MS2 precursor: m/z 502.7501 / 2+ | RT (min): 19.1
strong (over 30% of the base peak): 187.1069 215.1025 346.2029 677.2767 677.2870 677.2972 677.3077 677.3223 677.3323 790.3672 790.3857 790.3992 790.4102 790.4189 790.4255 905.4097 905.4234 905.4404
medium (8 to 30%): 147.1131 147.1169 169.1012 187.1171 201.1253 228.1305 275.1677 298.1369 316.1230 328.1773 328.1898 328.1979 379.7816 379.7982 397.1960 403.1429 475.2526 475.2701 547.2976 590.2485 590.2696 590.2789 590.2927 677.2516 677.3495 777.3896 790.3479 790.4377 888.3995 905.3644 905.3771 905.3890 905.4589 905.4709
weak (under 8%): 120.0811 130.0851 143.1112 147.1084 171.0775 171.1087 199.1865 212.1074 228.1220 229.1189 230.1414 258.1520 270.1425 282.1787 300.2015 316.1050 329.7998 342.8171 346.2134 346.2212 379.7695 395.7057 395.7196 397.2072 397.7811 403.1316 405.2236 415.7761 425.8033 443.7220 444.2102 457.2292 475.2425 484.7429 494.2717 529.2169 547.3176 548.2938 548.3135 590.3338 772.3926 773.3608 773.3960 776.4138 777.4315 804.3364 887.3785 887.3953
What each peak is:
y1-NH3: 130.0851
y1: 147.1131
a2: 187.1069
b2: 215.1025
y4-H2O^2: 229.1189
y2-NH3: 258.1520
y2: 275.1677
b3: 328.1898
y3-H2O: 328.1979
y3: 346.2134
y7^2: 395.7057
b4-H2O: 397.2072
internal-SDEA: 403.1429
y8-H2O^2: 444.2102
y4: 475.2526
y5: 590.2789
y6: 677.3077
y7-H2O: 772.3926
y7-NH3: 773.3608
y7-H2O 13C: 773.3960
y7: 790.3992
y8-H2O: 887.3953
y8-NH3: 888.3995
y8: 905.4234
Ranked matches:
1. VDLSDEAQK: 99%
Elemental formula: C41H69N11O18 | Calculated monoisotopic mass: 1003.4822 Da | Intensity explained: 26% | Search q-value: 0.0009 | Source protein: Elongation factor 1-gamma (QYE76_034576, A0AAD8R1B4) | Order not shown by the fragments: none

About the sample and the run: The sample was sourced from Lolium multiflorum. Sample details: material: root. The proteins underwent trypsin digestion. Data were collected on TripleTOF 6600.